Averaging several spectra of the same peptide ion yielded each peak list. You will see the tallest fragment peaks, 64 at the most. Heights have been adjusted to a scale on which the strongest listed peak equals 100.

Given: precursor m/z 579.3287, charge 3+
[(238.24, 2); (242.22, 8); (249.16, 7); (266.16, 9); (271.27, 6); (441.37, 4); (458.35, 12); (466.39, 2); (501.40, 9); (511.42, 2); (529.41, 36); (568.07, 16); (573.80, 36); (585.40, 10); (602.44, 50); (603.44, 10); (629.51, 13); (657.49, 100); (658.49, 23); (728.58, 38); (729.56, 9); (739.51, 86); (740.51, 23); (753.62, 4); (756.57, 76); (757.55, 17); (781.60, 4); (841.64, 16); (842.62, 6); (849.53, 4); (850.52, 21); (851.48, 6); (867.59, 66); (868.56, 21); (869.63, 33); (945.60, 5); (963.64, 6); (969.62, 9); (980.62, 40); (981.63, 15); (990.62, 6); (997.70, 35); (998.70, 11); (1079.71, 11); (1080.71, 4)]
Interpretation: RLTSAQVLQHQWLR
Estimated confidence: very strong, 99%
Modifications: none
Elemental formula: C77H126N26O20
Calculated monoisotopic mass: 1734.9642 Da
Share of listed intensity explained: 89%
Cleavages seen: 7 of 13
Protein match: Calcium-dependent protein kinase 2 (CPK2, P49101)
Organism: Zea mays
Order not shown by the fragments: R1-S4, Q11-R14
Peak assignments: y4 at 602.44 | y5 +H at 739.51 | y6 +Q at 867.59 | y7 +L at 980.62 | y8 +V at 1079.71 | b4 at 458.35 | b5 +A at 529.41 | b6 +Q at 657.49 | b7 +V at 756.57 | b8 +L at 869.63 | b9 +Q at 997.70 | b10++ +H at 568.07 | y2-NH3 at 271.27 | y4-NH3 at 585.40 | y6-H2O at 849.53 | y6-NH3 at 850.52 | y7-NH3 at 963.64 | b4-NH3 at 441.37 | b5-H2O at 511.42 | a2 at 242.22 | a5 at 501.40 | a6 at 629.51 | a8 at 841.64 | prec-H2O+++ at 573.80 | y4 isotope at 603.44 | b6 isotope at 658.49 | y5 isotope at 740.51 | b7 isotope at 757.55 | y6-NH3 isotope at 851.48 | y6 isotope at 868.56 | y7 isotope at 981.63 | b9 isotope at 998.70 | y8 isotope at 1080.71

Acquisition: This one is from Zea mays. The fragments were produced by HCD. Fragments were measured at unit resolution, so match them within 0.5 m/z.